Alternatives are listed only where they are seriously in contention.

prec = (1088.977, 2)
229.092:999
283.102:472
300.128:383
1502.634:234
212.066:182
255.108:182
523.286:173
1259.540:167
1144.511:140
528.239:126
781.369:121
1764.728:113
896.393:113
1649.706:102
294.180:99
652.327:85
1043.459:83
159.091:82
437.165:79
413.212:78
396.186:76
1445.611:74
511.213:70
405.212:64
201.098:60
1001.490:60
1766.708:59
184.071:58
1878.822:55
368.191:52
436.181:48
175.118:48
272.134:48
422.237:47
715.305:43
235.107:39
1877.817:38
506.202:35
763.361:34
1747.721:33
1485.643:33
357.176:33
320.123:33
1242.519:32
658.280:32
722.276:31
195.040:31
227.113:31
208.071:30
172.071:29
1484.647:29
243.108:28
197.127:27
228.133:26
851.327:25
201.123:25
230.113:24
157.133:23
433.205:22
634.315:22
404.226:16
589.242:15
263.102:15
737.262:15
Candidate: (+57.02)-NGAIDFGWDTFDEETQFK
ID confidence: toss-up
Observed mass: 2175.939 Da
Peak labels:
294.180: y2+
422.237: y3+
523.286: y4+
652.327: y5+
781.369: y6+
896.393: y7+
1043.459: y8+
1144.511: y9+
1259.540: y10+
1445.611: y11+
1502.634: y12+
1649.706: y13+
1764.728: y14+
1877.817: y15+
172.071: b1+
229.092: b2+
300.128: b3+
413.212: b4+
528.239: b5+
404.226: y3-H2O+
405.212: y3-NH3+
634.315: y5-H2O+
763.361: y6-H2O+
1242.519: y10-NH3+
212.066: b2-NH3+
283.102: b3-NH3+
396.186: b4-NH3+
511.213: b5-NH3+
658.280: b6-NH3+
715.305: b7-NH3+
201.098: a2+
272.134: a3+
230.113: int(TQ)
235.107: int(DF-CO)
263.102: int(DF)
320.123: int(DFG)
357.176: int(GAID)
433.205: int(IDFG)
506.202: int(DFGW)
159.091: imm(W)
1878.822: y15+ isotope

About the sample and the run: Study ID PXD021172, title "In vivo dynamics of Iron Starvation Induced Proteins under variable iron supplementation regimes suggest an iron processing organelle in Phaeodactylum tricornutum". This one is from Phaeodactylum tricornutum. enzyme=trypsin. The instrument in this experiment was Q Exactive Plus.